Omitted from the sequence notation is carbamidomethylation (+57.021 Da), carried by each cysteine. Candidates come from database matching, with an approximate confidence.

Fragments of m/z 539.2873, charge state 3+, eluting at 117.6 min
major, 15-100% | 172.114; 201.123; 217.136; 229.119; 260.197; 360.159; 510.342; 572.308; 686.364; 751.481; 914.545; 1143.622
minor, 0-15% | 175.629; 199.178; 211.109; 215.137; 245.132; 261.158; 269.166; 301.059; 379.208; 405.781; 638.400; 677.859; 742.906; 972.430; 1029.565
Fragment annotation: 260.197 = y2 +LK | 510.342 = y4 +HI | 638.400 = y5 +Q | 751.481 = y6 +L | 914.545 = y7 +Y | 1029.565 = y8 +D | 1143.622 = y9 +N | 572.308 = y9^2+ | 686.364 = y11^2+ +DL | 742.906 = y12^2+ +I | 245.132 = b2 +MI | 360.159 = b3 +D | 677.859 = y11-NH3^2+ | 217.136 = a2 | 201.123 = int(ID-CO) | 229.119 = int(ID) | 379.208 = int(LQH)
Interpretation: MIDLNDYLQHILK
Reliability: 0.99
Calculated mass: 1614.8440 Da | Specificity: one end was not made by the enzyme | Order taken from the database: H10-I11, L12-K13

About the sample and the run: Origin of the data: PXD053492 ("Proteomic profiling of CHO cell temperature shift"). The sample was taken from Cricetulus griseus. Sample details: strain: CHO-K1 (monoclonal antibody producing); material: cells; medium: SFM-II; treatment: temperature shift to 31 °C. The sample was digested using trypsin. Acquisition: HCD on Orbitrap Eclipse.